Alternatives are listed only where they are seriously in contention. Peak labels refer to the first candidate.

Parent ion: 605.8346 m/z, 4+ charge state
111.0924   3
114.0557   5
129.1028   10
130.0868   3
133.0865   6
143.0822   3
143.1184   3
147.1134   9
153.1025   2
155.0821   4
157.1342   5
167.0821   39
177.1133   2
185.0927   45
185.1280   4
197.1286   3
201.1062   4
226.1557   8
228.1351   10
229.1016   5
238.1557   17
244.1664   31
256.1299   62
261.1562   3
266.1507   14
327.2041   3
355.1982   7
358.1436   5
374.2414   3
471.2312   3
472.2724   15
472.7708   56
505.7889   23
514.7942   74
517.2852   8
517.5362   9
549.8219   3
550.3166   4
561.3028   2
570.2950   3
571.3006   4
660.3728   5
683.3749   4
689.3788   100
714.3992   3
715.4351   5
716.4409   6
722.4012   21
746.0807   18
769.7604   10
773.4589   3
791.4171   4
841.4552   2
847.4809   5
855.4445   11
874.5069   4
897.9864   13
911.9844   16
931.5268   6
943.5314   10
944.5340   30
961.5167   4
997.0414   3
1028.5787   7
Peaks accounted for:
y17+++: 689.3788
b3: 256.1299
b2: 185.0927
b2-H2O: 167.0821
y2: 244.1664
y18+++: 722.4012
y19+++: 746.0807
a3: 228.1351
y20+++: 769.7604
y1-H2O: 129.1028
y1: 147.1134
y2-H2O: 226.1557
b4: 355.1982
b1: 114.0557
y6-H2O: 683.3749
int AA: 143.0822
int VP: 197.1286
y12++: 714.3992
y1-NH3: 130.0868
a4: 327.2041
y9++: 549.8219
Best hit: (ac)-AAAVPQRAWTVEQLRSEQLPK
Reliability: fairly high, 90%
Modifications: acetylation on the N-terminus | Formula: C107H174N32O32 | Monoisotopic mass: 2419.2972 Da | Mass error: +5.0 ppm | Share of listed intensity explained: 49% | Protein match: Peptidyl-prolyl cis-trans isomerase FKBP3 (FKBP3, Q00688) | Protein's organism: Homo sapiens | Observed mass: 2419.309 Da

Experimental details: Sample species: Homo sapiens. Conditions of this sample: material: colorectal tissue, microdissected cells (FFPE); clinical group: cancer. Proteolytic enzyme: trypsin. Precursor fragmentation: HCD.